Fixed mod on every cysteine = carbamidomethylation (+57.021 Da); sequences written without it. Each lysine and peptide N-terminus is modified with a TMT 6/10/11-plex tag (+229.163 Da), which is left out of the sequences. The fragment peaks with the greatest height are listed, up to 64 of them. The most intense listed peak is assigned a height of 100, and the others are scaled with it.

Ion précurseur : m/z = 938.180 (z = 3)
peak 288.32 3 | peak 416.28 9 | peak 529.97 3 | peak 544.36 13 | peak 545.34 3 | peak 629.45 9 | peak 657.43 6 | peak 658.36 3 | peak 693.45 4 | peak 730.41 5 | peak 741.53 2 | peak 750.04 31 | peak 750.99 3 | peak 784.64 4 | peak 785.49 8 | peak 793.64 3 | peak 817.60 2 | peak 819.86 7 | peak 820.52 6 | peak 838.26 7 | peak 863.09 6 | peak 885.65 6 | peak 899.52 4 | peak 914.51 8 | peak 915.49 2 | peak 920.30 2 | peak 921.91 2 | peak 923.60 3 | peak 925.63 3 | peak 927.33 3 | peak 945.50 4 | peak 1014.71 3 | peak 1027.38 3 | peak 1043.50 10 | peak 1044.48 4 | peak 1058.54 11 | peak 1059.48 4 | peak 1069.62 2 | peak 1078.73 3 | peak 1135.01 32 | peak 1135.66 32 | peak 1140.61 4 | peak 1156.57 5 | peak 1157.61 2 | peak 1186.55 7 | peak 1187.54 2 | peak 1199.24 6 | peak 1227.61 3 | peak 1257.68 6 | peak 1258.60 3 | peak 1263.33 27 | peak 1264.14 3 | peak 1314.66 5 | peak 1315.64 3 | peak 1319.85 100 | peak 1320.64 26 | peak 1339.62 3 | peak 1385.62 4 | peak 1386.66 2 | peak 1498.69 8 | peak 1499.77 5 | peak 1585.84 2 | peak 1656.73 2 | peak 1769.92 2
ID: CVQLSQIQAQISALEEQLQQIR (prob. 99%)
PTMs: only the fixed ones
Molecular formula: C117[13C]4H207N34[15N]O39S
Calculated monoisotopic mass: 2811.5116 Da
Organism: Homo sapiens
Observed mass: 2811.518 Da
Stretches of unproven order: C1-L4, S5-Q6
Fragment annotation: 288.32 (y(2)), 416.28 (y(3)), 544.36 (y(4)), 657.43 (y(5)), 785.49 (y(6)), 914.51 (y(7)), 1043.50 (y(8)), 1156.57 (y(9)), 1227.61 (y(10)), 1314.66 (y(11)), 730.41 (b(4)), 945.50 (b(6)), 1058.54 (b(7)), 1186.55 (b(8)), 1257.68 (b(9)), 629.45 (b(9)(2+)), 1385.62 (b(10)), 1498.69 (b(11)), 750.04 (b(11)(2+)), 1585.84 (b(12)), 793.64 (b(12)(2+)), 1769.92 (b(14)), 885.65 (b(14)(2+)), 1014.71 (b(16)(2+)), 1078.73 (b(17)(2+)), 1135.01 (b(18)(2+)), 1199.24 (b(19)(2+)), 1263.33 (b(20)(2+)), 1319.85 (b(21)(2+)), 925.63 (y(16)-H2O(2+)), 1069.62 (b(17)-H2O(2+)), 545.34 (y(4) isotope), 658.36 (y(5) isotope), 915.49 (y(7) isotope), 1044.48 (y(8) isotope), 1059.48 (b(7) isotope), 1157.61 (y(9) isotope), 1187.54 (b(8) isotope), 1258.60 (b(9) isotope), 1315.64 (y(11) isotope), 1386.66 (b(10) isotope), 1499.77 (b(11) isotope)

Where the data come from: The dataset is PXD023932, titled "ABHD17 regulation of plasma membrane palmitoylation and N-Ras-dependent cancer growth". The sample comes from Homo sapiens. Sample conditions: strain: OCI-AML3; material: cells. Proteins were digested with trypsin. Fragment ions were generated by CID. Fragment m/z values are accurate only to about 0.5.